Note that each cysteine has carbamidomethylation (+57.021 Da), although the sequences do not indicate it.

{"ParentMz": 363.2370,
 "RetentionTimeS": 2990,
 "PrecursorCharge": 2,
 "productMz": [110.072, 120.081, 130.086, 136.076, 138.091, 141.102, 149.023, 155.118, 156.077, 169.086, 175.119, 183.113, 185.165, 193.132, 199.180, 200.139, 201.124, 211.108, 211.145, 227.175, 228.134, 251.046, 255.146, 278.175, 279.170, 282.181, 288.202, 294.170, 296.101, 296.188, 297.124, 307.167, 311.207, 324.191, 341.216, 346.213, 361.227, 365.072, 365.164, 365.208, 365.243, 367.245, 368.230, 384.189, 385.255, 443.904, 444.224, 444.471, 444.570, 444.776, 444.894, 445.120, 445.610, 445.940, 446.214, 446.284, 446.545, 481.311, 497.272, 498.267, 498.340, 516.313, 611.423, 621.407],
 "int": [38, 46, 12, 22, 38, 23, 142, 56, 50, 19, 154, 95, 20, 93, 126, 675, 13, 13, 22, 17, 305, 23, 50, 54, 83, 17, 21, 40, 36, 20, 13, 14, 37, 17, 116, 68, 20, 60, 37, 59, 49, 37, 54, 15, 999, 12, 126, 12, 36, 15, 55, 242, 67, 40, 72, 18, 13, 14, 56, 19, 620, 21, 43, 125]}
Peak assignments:
- 175.119: y1
- 200.139: a3
- 211.145: internal-IP
- 228.134: b3
- 288.202: y2
- 341.216: b4
- 367.245: y3-H2O
- 368.230: y3-NH3
- 385.255: y3
- 481.311: y4-NH3
- 498.340: y4
Best candidate: GAVIPIR
ID confidence: high
Monoisotopic mass: 724.4596 Da
Precursor error: -0.2 ppm
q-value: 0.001

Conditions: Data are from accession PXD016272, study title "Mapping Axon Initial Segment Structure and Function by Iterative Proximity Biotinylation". Organism(s): Rattus norvegicus. Conditions of this sample: strain: Sprague-Dawley; material: primary hippocampal neurons; extract: streptavidin pull-down of biotinylated proteins. The proteins underwent trypsin digestion. The method of fragmentation was HCD.